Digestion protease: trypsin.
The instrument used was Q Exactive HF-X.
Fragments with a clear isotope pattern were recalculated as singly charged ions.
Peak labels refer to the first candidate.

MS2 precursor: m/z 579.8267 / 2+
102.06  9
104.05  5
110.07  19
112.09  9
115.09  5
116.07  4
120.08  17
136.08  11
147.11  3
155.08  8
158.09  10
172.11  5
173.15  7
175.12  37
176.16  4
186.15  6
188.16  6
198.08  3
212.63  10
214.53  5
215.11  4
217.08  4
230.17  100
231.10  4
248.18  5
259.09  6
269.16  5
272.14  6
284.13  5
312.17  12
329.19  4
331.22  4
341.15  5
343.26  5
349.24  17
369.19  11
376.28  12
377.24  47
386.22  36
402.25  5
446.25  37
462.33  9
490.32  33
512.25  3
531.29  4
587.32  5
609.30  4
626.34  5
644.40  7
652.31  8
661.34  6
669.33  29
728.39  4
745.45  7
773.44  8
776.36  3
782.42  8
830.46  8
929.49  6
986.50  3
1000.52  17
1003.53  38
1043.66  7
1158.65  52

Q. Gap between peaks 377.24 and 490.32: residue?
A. Gap of 113.08 observed, consistent with residue mass 113.08 for leucine or isoleucine (L/I).

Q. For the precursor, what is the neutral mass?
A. From (m/z − 1.00728) × 2 we get 1157.639 Da.

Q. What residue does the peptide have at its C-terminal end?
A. R = arginine.

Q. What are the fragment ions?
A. 102.06: E immonium, 112.09: R-NH3 immonium, 120.08: F immonium, 158.09: y1-NH3, 175.12: y1, 215.11: y2-NH3, 230.17: cleaved tag, 284.13: int. PGE, 312.17: y3-NH3, 329.19: y3, 341.15: int. PGEG, 349.24: a1, 369.19: y4-NH3, 377.24: b1, 386.22: y4, 462.33: a2, 490.32: b2, 644.40: b4, 652.31: y7-NH3, 669.33: y7, 745.45: a5, 773.44: b5, 782.42: y8, 830.46: b6, 1158.65: parent

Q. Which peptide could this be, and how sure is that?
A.
- (tmt)-FLPGEGPGR (prob. 0.99)

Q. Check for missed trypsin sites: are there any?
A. Missed sites: 0.